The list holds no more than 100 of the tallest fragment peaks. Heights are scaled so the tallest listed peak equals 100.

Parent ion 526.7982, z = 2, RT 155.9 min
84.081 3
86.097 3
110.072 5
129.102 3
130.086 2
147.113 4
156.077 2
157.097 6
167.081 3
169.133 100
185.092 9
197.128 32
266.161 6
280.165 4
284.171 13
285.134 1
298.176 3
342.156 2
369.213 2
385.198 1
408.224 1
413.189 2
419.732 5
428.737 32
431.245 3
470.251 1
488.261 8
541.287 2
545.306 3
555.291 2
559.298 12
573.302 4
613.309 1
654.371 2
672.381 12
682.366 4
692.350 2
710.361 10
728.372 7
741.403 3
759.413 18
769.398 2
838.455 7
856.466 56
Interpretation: PVPSLAGFHK
Est. probability: 99%
Molecular formula: C50H77N13O12 | Calculated mass: 1051.5815 Da | Mass error: +0.4 ppm | Cleavages seen: 7 of 9 | Precursor neutral mass: 1051.582 Da
Ions assigned: 84.08 (immonium K-NH3) | 86.10 (immonium L/I) | 110.07 (immonium H) | 129.10 (y1-H2O) | 130.09 (y1-NH3) | 147.11 (y1) | 157.10 (int(PS-CO)) | 167.08 (int(PS-H2O)) | 169.13 (a2) | 185.09 (int(PS)) | 197.13 (b2) | 266.16 (y2-H2O) | 280.17 (int(PSL-H2O)) | 284.17 (y2) | 285.13 (int(FH)) | 298.18 (int(PSL)) | 342.16 (int(GFH)) | 369.21 (int(PSLA)) | 413.19 (int(AGFH)) | 419.73 (y8-H2O(2+)) | 428.74 (y8(2+)) | 470.25 (y4-H2O) | 488.26 (y4) | 559.30 (y5) | 573.30 (int(PSLAGF)) | 672.38 (y6) | 741.40 (y7-H2O) | 759.41 (y7) | 838.46 (y8-H2O) | 856.47 (y8)

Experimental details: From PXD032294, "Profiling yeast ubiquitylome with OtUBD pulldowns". Species sampled: Saccharomyces cerevisiae. Sample conditions: material: whole cell lysate, affinity pulldown eluate; medium: YPD; time: mid-exponential phase. Digestion: trypsin. Acquisition instrument: Q Exactive.